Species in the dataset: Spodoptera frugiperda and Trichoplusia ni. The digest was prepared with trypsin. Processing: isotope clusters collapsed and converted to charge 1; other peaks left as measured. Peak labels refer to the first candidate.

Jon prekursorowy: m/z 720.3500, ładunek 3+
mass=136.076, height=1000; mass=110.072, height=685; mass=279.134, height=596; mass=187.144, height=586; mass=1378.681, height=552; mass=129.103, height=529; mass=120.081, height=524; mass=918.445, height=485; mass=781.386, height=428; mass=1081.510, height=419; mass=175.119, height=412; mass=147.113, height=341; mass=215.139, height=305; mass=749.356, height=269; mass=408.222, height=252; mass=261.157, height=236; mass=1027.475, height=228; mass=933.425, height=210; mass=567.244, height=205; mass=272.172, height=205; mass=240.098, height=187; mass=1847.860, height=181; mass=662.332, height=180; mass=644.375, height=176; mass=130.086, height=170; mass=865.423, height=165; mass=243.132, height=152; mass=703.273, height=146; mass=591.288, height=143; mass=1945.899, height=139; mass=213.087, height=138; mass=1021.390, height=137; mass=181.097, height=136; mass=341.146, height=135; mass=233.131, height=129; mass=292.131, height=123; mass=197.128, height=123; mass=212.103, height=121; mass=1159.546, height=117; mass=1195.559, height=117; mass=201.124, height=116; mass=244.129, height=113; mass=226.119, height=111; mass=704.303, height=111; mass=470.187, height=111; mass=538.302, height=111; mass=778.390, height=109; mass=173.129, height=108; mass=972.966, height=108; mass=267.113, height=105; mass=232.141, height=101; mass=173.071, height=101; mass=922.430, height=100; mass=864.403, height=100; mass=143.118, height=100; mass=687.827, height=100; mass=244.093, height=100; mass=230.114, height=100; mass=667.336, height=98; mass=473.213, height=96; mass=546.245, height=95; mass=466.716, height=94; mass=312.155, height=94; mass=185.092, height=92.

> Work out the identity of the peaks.
imm. Y (136.076), imm. H (110.072), a2 (187.144), b12 (1378.681), y7 (918.445), b7 (781.386), y8 (1081.510), y1 (175.119), b2 (215.139), internal PPDQE (567.244), y15 (1847.860), internal PDQ (341.146), b2-H2O (197.128), internal PDQE (470.187), y4 (538.302), y16++ (972.966), y5 (667.336)

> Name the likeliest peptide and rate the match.
TLPPDQEPTVYHNELYSR
Chance of being right: 0.99

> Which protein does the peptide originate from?
Uncharacterized protein LOC118266793 (LOC118266793, A0A9R0E5K7, Spodoptera frugiperda), residues 593 to 610.

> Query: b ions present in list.
b2, b7 and b12.

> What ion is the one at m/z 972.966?
m/z 972.966: y16++, the last 16 residues (PPDQEPTVYHNELYSR), charge 2+.

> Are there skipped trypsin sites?
No, none.